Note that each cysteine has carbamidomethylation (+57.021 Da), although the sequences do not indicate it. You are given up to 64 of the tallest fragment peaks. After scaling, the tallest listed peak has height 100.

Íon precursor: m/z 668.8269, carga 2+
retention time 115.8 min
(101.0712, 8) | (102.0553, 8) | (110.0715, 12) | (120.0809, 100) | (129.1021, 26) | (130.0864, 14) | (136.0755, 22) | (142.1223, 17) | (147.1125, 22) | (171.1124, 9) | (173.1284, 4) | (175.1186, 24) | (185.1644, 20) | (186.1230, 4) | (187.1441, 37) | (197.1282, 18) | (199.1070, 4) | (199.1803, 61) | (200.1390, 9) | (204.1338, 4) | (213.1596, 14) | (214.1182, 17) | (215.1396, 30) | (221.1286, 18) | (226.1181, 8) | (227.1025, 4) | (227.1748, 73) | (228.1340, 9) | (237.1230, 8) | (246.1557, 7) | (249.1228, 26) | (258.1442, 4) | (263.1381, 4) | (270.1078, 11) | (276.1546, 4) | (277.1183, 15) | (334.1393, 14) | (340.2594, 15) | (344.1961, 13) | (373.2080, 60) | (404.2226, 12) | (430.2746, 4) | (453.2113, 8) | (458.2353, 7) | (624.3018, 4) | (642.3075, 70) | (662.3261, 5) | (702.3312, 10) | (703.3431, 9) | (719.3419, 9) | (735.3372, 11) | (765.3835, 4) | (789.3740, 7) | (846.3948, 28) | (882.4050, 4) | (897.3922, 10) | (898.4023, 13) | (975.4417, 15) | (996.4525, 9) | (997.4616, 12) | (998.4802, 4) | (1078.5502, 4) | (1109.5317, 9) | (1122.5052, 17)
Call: ITFEGFPGDPEK, 99%
Molecular formula: C62H89N13O20
Theoretical neutral mass: 1335.6347 Da
Mass error: +3.4 ppm
Intensity explained: 54%
Bond coverage: 8 of 11
Protein's organism: Taeniopygia guttata
Order not fixed by the main ion series: I1-T2, P7-D9
Peaks accounted for: 102.06 -> imm(E), 120.08 -> imm(F), 129.10 -> y1-H2O, 130.09 -> y1-NH3, 147.11 -> y1, 187.14 -> a2, 197.13 -> b2-H2O, 199.11 -> internal-PE-CO, 215.14 -> b2, 221.13 -> internal-TF-CO, 227.10 -> internal-PE, 249.12 -> internal-TF, 258.14 -> y2-H2O, 270.11 -> internal-PGD, 276.15 -> y2, 277.12 -> internal-FE, 334.14 -> internal-FEG, 344.20 -> b3-H2O, 373.21 -> y3, 624.30 -> y6-H2O, 642.31 -> y6, 789.37 -> y7, 846.39 -> y8, 975.44 -> y9, 1122.51 -> y10

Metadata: The biological source of the sample is Taeniopygia guttata. Conditions of this sample: run type: fraction series; extract: RIPA buffer protein extract, SDS-PAGE in-gel tryptic digest. Digest: trypsin. Note that the data were acquired on Q Exactive with HCD fragmentation.